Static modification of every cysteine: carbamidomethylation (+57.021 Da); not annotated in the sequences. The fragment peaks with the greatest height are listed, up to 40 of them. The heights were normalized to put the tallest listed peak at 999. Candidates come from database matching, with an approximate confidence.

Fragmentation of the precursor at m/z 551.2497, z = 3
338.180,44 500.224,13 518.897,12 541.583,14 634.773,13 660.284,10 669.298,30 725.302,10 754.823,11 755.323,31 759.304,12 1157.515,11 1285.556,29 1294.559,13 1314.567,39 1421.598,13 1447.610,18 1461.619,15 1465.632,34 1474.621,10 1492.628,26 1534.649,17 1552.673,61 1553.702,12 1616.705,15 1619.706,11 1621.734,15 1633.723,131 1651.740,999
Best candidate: VSQATLNQFSAEYR, carrying a calcium ion in place of two protons (+37.947 Da) at an undetermined site
Estimated confidence: 40%
Could also be: anything else (prob. 60%)
Fragment matches:
338.180,44(y2) 500.224,13(unknown) 518.897,12(unknown) 541.583,14(unknown) 634.773,13(unknown) 660.284,10(y11-H2O²⁺) 669.298,30(y11²⁺) 725.302,10(unknown) 754.823,11(unknown) 755.323,31(unknown) 759.304,12(unknown) 1157.515,11(unknown) 1285.556,29(unknown) 1294.559,13(unknown) 1314.567,39(b12) 1421.598,13(unknown) 1447.610,18(y12-H2O) 1461.619,15(unknown) 1465.632,34(y12) 1474.621,10(unknown) 1492.628,26(unknown) 1534.649,17(y13-H2O) 1552.673,61(y13) 1553.702,12(unknown) 1616.705,15(unknown) 1619.706,11(unknown) 1621.734,15(unknown) 1633.723,131(unknown) 1651.740,999(parent)

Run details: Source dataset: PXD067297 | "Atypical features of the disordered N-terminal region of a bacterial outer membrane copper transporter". The sample material stems from Caulobacter vibrioides NA1000. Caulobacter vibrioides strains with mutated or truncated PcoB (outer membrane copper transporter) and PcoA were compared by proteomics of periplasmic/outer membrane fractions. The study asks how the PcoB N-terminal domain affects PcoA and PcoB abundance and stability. enzyme=trypsin. Instrument used: timsTOF Pro.